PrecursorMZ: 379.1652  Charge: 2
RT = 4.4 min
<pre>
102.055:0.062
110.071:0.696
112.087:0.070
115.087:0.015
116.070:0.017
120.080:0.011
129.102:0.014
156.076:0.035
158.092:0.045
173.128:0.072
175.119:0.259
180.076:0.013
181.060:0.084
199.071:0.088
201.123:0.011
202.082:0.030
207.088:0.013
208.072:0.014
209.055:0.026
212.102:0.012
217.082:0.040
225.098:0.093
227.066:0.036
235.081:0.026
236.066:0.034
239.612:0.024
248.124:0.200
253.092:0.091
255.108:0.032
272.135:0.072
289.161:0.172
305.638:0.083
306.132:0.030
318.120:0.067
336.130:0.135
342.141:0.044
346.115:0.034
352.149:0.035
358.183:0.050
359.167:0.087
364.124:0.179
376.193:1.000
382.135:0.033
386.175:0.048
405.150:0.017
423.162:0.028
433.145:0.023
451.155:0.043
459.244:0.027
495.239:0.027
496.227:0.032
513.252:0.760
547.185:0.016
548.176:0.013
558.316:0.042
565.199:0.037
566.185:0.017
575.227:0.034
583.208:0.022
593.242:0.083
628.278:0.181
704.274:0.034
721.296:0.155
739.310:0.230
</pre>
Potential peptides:
#1 EDHSGGR (75%)
Peak identities: y1 at 175.119, y3 at 289.161, y4 at 376.193, y5 at 513.252, y6 at 628.278, b3 at 382.135, b6 at 583.208, y1-NH3 at 158.092, y3-NH3 at 272.135, y4-H2O at 358.183, y4-NH3 at 359.167, y5-H2O at 495.239, y5-NH3 at 496.227, y5-H2O++ at 248.124, y6-H2O++ at 305.638, y6-NH3++ at 306.132, b2-H2O at 227.066, b3-H2O at 364.124, b4-H2O at 451.155, b6-H2O at 565.199, a1 at 102.055, a2 at 217.082, int(SGG) at 202.082, int(HS-H2O) at 207.088, int(HS) at 225.098, int(DH) at 253.092, Imm-H at 110.071, Imm-R-NH3 at 112.087

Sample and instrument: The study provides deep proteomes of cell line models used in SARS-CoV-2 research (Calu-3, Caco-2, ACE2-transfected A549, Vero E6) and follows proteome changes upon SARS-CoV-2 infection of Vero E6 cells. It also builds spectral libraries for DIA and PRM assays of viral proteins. The protease used was trypsin. MS instrument: Orbitrap Fusion Lumos.